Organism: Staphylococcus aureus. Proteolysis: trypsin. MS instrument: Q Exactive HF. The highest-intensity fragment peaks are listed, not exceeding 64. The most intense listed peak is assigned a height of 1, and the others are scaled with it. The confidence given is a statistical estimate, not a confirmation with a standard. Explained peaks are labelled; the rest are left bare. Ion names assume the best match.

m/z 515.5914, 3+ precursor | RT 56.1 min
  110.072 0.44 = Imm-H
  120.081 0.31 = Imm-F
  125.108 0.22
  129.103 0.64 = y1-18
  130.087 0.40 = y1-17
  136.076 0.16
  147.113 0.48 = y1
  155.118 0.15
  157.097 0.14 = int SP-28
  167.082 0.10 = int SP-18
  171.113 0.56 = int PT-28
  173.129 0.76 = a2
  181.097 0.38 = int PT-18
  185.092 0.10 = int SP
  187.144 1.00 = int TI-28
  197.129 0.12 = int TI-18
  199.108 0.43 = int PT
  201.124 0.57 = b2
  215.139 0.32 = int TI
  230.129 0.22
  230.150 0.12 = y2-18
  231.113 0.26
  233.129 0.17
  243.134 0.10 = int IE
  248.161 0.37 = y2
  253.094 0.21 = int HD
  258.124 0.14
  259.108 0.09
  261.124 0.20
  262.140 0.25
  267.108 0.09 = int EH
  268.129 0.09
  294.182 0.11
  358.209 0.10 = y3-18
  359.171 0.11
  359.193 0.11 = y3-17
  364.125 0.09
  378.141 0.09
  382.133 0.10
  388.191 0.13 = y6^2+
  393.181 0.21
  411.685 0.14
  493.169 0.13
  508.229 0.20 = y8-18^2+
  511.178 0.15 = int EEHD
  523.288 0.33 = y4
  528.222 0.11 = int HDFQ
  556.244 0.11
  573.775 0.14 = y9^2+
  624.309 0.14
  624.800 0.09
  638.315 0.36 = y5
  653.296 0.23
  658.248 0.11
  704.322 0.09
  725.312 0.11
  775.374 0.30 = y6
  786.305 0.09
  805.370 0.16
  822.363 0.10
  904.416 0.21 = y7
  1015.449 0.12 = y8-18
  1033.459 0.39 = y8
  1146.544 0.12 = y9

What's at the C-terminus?
K = lysine.

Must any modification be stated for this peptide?
No modifications to list.

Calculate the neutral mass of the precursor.
1543.752 Da. Working: subtract the proton mass 1.00728 from the m/z, then multiply by 3.

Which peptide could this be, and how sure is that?
LSPTIEEHDFQTK
Reliability: very high, 99%

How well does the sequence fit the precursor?
The error is +0.3 ppm, given a calculated m/z of 515.5912.